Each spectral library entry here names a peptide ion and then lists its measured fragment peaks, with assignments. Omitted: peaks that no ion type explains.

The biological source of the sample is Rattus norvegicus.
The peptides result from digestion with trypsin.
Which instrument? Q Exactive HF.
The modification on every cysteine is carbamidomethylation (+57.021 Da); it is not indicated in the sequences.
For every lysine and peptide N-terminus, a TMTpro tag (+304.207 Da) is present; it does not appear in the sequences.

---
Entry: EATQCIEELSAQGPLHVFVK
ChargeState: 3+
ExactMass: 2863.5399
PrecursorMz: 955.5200
mz_array: [110.071,209.140,237.135,259.093,305.215,434.257,451.320,505.294,550.389,606.342,697.457,716.391,734.401,796.526,894.432,933.585,979.521,1007.515,1046.671,1136.559,1143.722,1200.743,1265.602,1311.777,1328.803,1378.686,1399.839,1447.708,1465.718,1486.873,1518.744,1536.755,1599.956,1664.814,1721.832,1728.995,1858.043]
intensity_array: [31,6,7,7,8,23,51,14,29,16,100,6,31,62,51,47,7,44,6,47,32,57,57,23,8,29,18,13,17,33,16,9,14,15,24,9,10]
annotation: ["Imm-H","internal-HV-CO","internal-HV","internal-EE","tag ion","b1","y1","b2","y2","b3","y3","b4-H2O","b4","y4","b5","y5","a6","b6","y6","b7","y7","y8","b8","y9-NH3","y9","b9","y10","b10-H2O","b10","y11","b11-H2O","b11","y12","b12","b13","y13","y14"]
Est. probability: 99%

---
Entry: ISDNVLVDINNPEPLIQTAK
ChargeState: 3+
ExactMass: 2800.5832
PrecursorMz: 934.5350
mz_array: [183.149,199.108,211.144,212.103,227.103,229.093,305.214,324.228,328.187,418.298,437.239,451.320,452.286,505.330,522.357,528.840,550.323,620.357,623.405,733.452,734.436,751.463,805.472,833.469,864.547,918.559,929.526,946.553,977.632,1045.621,1074.684,1143.624,1160.648,1185.717,1203.727,1273.733,1282.767,1300.780,1387.776,1414.823,1484.794,1501.817,1710.886]
intensity_array: [12,4,18,3,11,4,4,6,8,12,7,27,5,3,28,3,4,12,38,7,6,45,10,100,23,4,3,70,4,46,81,3,54,4,5,16,7,31,10,3,10,20,17]
annotation: ["internal-PL-CO","internal-PE-CO","internal-PL","internal-NP","internal-PE","internal-NN","tag ion","internal-PLI","internal-LVD","b1","internal-PEPL","y1","internal-PLIQ","b2","y2","y7-H2O++","internal-PEPLI","b3","y3","y4-H2O","y4-NH3","y4","a5","b5","y5","a6","b6-NH3","b6","y6","b7","y7","b8-NH3","b8","y8-H2O","y8","b9","y9-H2O","y9","b10","y10","b11-NH3","b11","b13-NH3"]
Est. probability: 99%

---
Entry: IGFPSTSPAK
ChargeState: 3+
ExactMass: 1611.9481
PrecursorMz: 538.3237
mz_array: [120.081,141.102,157.097,167.081,169.097,185.092,305.214,390.303,418.298,451.320,475.320,522.357,594.393,619.410,622.388,706.442,719.442,778.478,788.462,806.475,879.524,889.509,894.521,907.520,966.558,976.541,994.553]
intensity_array: [16,7,7,6,3,6,6,4,14,31,33,38,24,78,100,12,3,3,12,10,1,5,2,3,2,4,2]
annotation: ["Imm-F","internal-PA-CO","internal-PS-CO","internal-PS-H2O","internal-PA","internal-PS","tag ion","a1","b1","y1","b2","y2","a3","y3","b3","y4","b4","a5","b5-H2O","b5","a6","b6-H2O","y6","b6","a7","b7-H2O","b7"]
Est. probability: 99%

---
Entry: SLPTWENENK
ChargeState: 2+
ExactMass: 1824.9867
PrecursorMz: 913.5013
mz_array: [305.214,364.251,392.246,451.320,477.336,487.320,505.331,565.363,694.406,703.431,791.421,808.448,861.515,889.508,904.495,937.490,1018.553,1123.571,1132.595,1224.618,1261.638,1303.661,1304.646,1321.671,1434.757,1825.992]
intensity_array: [12,3,37,13,12,8,38,15,8,12,3,21,6,7,6,14,12,12,6,5,9,4,6,45,6,100]
annotation: ["tag ion","a1","b1","y1","a2","b2-H2O","b2","y2","y3","b4","y4-NH3","y4","a5","b5","parent-H2O++","y5","b6","y6","b7","y7","b8","y8-H2O","y8-NH3","y8","y9","parent"]
Est. probability: 99%